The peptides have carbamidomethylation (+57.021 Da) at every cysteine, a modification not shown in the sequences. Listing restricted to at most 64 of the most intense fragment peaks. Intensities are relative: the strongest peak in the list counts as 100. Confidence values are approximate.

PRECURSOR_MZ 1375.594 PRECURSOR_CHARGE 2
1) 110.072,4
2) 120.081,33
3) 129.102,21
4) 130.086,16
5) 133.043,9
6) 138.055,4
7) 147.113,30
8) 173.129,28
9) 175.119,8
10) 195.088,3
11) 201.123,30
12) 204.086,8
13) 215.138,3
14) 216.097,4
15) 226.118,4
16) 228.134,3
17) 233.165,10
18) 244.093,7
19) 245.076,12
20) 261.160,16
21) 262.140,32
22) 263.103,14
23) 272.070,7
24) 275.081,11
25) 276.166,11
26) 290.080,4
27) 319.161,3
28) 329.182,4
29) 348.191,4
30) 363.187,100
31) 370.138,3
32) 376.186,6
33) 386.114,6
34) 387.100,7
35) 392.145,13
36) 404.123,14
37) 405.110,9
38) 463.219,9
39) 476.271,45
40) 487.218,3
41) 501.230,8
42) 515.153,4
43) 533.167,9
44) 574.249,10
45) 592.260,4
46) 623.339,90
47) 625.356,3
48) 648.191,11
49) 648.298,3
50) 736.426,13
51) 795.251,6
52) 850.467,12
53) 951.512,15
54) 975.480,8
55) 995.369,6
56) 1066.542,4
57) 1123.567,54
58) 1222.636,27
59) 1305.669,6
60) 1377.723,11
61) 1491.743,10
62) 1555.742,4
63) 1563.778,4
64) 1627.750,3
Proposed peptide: SLFDECNEEADAM[Oxidation]VGDTNIFITDK, probability 0.99
Mods: oxidation on M13
Elemental formula: C115H176N28O46S2
Monoisotopic mass: 2749.1735 Da
Explained intensity: 86%
Order not shown by the fragments: S1-L2, C6-E8, E9-A10, D11-M13
Assigned peaks:
120.081: immonium F
129.102: y1-H2O
130.086: y1-NH3
133.043: immonium C(cam)
147.113: y1
173.129: a2
201.123: b2
215.138: int(IT)
216.097: int(TN)
228.134: int(NI)
233.165: int(LF-CO)
244.093: int(NE)
245.076: int(DE)
261.160: int(LF)
262.140: y2
263.103: int(FD)
272.070: int(EC-H2O)
275.081: int(CN)
290.080: int(EC)
329.182: int(TNI)
348.191: b3
363.187: y3
376.186: int(LFD)
386.114: int(ECN-H2O)
387.100: int(DEC-H2O)
392.145: int(FDE)
404.123: int(ECN)
405.110: int(DEC)
463.219: b4
476.271: y4
533.167: int(ECNE)
574.249: b5-H2O
592.260: b5
623.339: y5
736.426: y6
850.467: y7
951.512: y8
995.369: b8
1066.542: y9
1123.567: y10
1222.636: y11
1305.669: y12-CH4SO
1555.742: y14

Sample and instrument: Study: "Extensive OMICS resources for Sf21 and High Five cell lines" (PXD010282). The study's record names Spodoptera frugiperda and Trichoplusia ni. Recorded for this sample: strain: Sf21; material: cells; extract: tryptic peptides, high pH reversed-phase prefractionated; method: MaxQuant Andromeda peak list, HCD FTMS. Proteolytic enzyme: trypsin. Note that fragments of known charge are reported as if singly charged.